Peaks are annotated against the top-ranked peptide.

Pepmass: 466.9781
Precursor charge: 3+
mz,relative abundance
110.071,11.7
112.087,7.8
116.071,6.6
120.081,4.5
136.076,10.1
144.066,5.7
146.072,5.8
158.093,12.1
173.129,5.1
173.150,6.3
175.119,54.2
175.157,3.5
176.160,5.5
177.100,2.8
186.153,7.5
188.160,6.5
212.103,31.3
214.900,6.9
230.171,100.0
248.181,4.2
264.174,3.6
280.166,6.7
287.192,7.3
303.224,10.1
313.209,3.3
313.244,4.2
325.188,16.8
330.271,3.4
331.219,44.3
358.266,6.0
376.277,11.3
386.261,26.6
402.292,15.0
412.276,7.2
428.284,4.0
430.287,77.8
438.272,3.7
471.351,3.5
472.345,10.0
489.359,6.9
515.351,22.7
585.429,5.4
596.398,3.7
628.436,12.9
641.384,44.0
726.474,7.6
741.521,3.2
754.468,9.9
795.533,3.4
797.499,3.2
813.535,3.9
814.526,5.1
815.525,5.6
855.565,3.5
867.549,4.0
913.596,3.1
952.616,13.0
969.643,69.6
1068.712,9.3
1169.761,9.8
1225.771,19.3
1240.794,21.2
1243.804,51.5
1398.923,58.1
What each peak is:
R-NH3 immonium	112.087
y1-NH3	158.093
y1	175.119
internal PN	212.103
cleaved tag	230.171
a1	303.224
internal PNI	325.188
b1	331.219
a2	402.292
b2-H2O	412.276
y5-NH3++	428.284
b2	430.287
internal PNII	438.272
internal IK(+229.16)	471.351
y2-NH3	515.351
y3-NH3	628.436
b4	641.384
a5	726.474
y4-NH3	741.521
b5	754.468
internal PNIIK(+229.16)	795.533
y5-NH3	855.565
b6	867.549
y6-NH3	952.616
y6	969.643
y7	1068.712
prec	1398.923
Leading candidate: (+229.16)-TVPNIIK(+229.16)R
Confidence: very high
Calculated monoisotopic mass: 1397.9124 Da | Precursor error: +0.0 ppm | Share of listed intensity explained: 67% | Backbone bonds with an ion: 6 of 7 | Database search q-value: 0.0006 | Protein: Histone-lysine N-methyltransferase 2A (KMT2A, Q03164) | Residues: 3281-3288

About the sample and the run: Sampled organism(s): Homo sapiens. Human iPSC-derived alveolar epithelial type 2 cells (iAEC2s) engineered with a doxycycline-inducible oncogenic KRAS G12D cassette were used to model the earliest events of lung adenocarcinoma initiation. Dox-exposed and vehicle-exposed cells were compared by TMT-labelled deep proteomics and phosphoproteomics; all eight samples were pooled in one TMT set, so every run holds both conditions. The sample: strain: iPSC line with NKX2-1 GFP and SFTPC tdTomato reporters; material: iPSC-derived alveolar epithelial type 2 cells; genotype: doxycycline-inducible KRAS G12D in AAVS1; extract: whole proteome; tmt mix: doxycycline vs vehicle. The protease here was trypsin. MS instrument: Q Exactive HF-X. The peak lists were processed by MaxQuant, which moves fragments of known charge to their 1+ m/z.